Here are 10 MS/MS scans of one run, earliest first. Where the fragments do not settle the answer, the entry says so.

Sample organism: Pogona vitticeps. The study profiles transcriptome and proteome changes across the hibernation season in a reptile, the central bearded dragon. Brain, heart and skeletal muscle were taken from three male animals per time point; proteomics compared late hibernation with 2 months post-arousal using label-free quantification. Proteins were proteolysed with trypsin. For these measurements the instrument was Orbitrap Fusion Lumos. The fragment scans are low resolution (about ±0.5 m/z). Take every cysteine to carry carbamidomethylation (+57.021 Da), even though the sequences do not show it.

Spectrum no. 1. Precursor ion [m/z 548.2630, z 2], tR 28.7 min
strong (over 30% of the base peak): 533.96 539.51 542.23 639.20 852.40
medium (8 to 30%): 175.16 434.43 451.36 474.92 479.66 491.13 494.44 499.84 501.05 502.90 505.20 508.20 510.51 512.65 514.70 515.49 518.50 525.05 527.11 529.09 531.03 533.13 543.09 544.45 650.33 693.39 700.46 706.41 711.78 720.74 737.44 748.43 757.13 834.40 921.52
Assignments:
- 539.51: p-H2O++
- 852.40: y7
- 834.40: b7
- 737.44: y6
- 650.33: y5
- 921.52: b8
- 706.41: b6
- 175.16: y1
Proposed peptide: SRDSPYQSR - 95%
Matched intensity: 27% | Backbone bonds with an ion: 6 of 8 | Stretches of unproven order: S1-R2, P5-Y6

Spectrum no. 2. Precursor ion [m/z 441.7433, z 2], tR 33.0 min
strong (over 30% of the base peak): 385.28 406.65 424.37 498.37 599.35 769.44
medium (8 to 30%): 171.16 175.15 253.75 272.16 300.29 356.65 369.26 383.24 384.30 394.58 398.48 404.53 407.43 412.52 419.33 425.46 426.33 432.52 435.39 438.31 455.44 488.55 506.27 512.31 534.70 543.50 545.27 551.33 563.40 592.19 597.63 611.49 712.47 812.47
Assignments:
- 769.44: y7
- 599.35: y5
- 498.37: y4
- 385.28: b4
- 712.47: y6
- 369.26: y3
- 300.29: y5++
- 175.15: y1
- 171.16: b2
Proposed peptide: IGITEGHR - 95%
Matched intensity: 38% | Backbone bonds with an ion: 6 of 7 | Stretches of unproven order: G6-H7

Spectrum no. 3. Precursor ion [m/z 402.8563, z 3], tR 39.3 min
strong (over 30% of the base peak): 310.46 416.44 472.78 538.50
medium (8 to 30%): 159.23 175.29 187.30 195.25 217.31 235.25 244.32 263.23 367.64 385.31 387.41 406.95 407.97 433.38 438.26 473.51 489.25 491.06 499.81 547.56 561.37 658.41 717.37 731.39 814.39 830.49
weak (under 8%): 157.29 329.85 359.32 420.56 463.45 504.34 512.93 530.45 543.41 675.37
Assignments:
- 416.44: y6++
- 538.50: y8++
- 310.46: y4++
- 472.78: y7++
- 235.25: a2
- 263.23: b2
- 175.29: y1
- 367.64: y5++
- 157.29: y1-H2O
Proposed peptide: MMIPDCQRR - 95%
Matched intensity: 46% | Backbone bonds with an ion: 6 of 8 | Stretches of unproven order: C6-R8

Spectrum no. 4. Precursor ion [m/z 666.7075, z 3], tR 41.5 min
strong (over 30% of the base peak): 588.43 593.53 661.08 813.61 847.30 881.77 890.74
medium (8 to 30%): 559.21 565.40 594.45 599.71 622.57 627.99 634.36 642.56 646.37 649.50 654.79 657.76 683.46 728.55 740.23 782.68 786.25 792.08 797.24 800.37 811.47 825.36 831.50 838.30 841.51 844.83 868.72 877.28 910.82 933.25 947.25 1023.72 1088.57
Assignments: no ion series assigned
Proposed peptide: no confident match

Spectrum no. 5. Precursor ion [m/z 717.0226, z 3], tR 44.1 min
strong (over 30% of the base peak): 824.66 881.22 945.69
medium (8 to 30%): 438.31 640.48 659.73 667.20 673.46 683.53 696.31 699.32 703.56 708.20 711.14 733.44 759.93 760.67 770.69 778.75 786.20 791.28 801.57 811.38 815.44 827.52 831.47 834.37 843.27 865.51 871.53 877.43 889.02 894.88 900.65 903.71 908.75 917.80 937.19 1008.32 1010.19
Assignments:
- 945.69: y16++
- 881.22: y15++
- 824.66: y14++
- 703.56: y12++
- 711.14: p-H2O+++
- 815.44: b7
Proposed peptide: MKELELANTEDSRSELQR - 90%
Matched intensity: 37% | Backbone bonds with an ion: 5 of 17 | Stretches of unproven order: M1-K2, E5-L6, N8-R18

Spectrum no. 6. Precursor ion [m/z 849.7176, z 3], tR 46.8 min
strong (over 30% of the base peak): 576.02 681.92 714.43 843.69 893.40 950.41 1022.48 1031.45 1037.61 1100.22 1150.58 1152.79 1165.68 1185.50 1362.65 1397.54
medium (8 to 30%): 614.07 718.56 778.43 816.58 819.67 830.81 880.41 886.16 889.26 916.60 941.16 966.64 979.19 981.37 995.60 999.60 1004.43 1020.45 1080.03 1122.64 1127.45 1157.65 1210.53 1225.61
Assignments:
- 1362.65: y12
- 1185.50: b9
- 1022.48: b8
- 843.69: p-H2O+++
- 1037.61: y9
- 681.92: y12++
- 950.41: y8
- 1397.54: b11
- 1152.79: y19++
- 714.43: y6
- 893.40: b7
- 1031.45: b17++
- 1100.22: b18++
- 576.02: y10++
- 1165.68: b19++
- 1150.58: y10
- 1004.43: b8-H2O
- 778.43: b6
- 999.60: y17++
- 1020.45: y9-NH3
- 941.16: y16-H2O++
Proposed peptide: KNFCVEDEYPDLSVHNNHMAK - 99%
Matched intensity: 67% | Backbone bonds with an ion: 13 of 20 | Stretches of unproven order: K1-N2, F3-C4, V5-E6, P10-D11, V14-H15, A20-K21

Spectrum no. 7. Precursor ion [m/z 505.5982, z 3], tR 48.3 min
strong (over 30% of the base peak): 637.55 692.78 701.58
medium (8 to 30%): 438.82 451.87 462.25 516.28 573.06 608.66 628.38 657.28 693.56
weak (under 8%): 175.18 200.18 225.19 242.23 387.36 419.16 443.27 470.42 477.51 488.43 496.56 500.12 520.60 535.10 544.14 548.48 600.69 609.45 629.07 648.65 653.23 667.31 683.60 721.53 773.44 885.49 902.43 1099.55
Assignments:
- 637.55: y10++
- 701.58: y11++
- 692.78: y11-H2O++ or y11-NH3++
- 573.06: y9++
- 628.38: y10-H2O++
- 462.25: y11-H2O+++ or y11-NH3+++
- 516.28: y8++
- 451.87: y7++
- 242.23: b2
- 387.36: y6++
- 225.19: b2-NH3
- 902.43: y7
- 175.18: y1
- 773.44: y6
- 885.49: y7-NH3
Proposed peptide: IQELEEELARER - 99%
Matched intensity: 68% | Backbone bonds with an ion: 7 of 11 | Stretches of unproven order: E7-E11

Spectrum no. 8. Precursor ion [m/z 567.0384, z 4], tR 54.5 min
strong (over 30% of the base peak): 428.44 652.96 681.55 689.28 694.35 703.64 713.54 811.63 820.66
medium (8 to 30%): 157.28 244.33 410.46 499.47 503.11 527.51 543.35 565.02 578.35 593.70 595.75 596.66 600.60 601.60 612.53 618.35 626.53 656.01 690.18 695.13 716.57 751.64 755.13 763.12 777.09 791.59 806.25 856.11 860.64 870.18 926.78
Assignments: no ion series assigned
Proposed peptide: unknown

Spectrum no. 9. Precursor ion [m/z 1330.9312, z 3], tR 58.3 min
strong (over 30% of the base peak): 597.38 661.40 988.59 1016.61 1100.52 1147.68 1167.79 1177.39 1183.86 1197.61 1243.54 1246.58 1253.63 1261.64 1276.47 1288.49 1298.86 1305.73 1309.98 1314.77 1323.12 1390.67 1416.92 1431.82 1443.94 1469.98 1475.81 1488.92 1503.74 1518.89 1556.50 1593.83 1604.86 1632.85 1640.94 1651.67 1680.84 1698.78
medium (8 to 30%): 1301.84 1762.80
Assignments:
- 1016.61: b8
- 1261.64: y11
- 1632.85: b14
- 661.40: y5
- 1390.67: y12
- 1503.74: b13
- 1762.80: y16
Proposed peptide: SLPNRYWVPEGGFEPQEELGGEEEPAGEMDPEM(+15.99)LR - 50%; alternatively SLPNRYWVPEGGFEPQEELGGEEEPAGEM(+15.99)DPEMLR - 10%
These differ only in where the modification sits.

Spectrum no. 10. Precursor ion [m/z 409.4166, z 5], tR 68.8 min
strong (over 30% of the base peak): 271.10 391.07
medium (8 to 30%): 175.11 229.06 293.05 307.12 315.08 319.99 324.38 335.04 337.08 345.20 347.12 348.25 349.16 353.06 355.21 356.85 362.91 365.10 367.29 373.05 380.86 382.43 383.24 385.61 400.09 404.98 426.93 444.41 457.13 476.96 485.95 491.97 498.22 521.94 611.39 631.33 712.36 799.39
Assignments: no ion series assigned
Proposed peptide: none found